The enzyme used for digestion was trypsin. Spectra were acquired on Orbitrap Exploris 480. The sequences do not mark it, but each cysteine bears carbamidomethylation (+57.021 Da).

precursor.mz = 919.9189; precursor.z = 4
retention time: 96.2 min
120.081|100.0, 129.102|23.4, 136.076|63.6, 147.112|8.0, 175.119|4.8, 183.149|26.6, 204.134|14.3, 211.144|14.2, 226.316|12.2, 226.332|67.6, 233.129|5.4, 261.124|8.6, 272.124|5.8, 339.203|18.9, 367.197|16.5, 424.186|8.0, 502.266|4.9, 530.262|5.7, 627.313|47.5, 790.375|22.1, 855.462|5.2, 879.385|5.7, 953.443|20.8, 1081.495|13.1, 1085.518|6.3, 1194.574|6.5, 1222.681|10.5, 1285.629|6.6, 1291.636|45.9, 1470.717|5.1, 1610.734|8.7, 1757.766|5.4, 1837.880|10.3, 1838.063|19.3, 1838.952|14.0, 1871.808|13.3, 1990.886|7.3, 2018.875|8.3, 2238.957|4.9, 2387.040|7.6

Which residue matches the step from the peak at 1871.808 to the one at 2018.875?
The two peaks differ by 147.067; this matches phenylalanine (F), residue mass 147.068.

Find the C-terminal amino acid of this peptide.
K, lysine.

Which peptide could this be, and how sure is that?
- DEDKDKVGNIEYFGM(+15.99)GGFYGFPLQYYPYYGK (99%)

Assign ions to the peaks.
imm. F 120.08 | y(1)-H2O 129.10 | imm. Y 136.08 | y(1) 147.11 | int. PL-CO 183.15 | y(2) 204.13 | int. PL 211.14 | int. YP-CO 233.13 | int. YP 261.12 | int. PLQ 339.20 | y(3) 367.20 | int. YYP 424.19 | int. PLQY 502.27 | y(4) 530.26 | y(5) 627.31 | y(6) 790.38 | b(15)++ 879.39 | y(7) 953.44 | y(8) 1081.50 | y(9) 1194.57 | y(10) 1291.64 | b(14) 1610.73 | b(15) 1757.77 | b(17) 1871.81 | a(18) 1990.89 | b(18) 2018.88 | b(20) 2238.96

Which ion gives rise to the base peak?
That's imm. F at m/z 120.081, in other words the immonium ion of phenylalanine.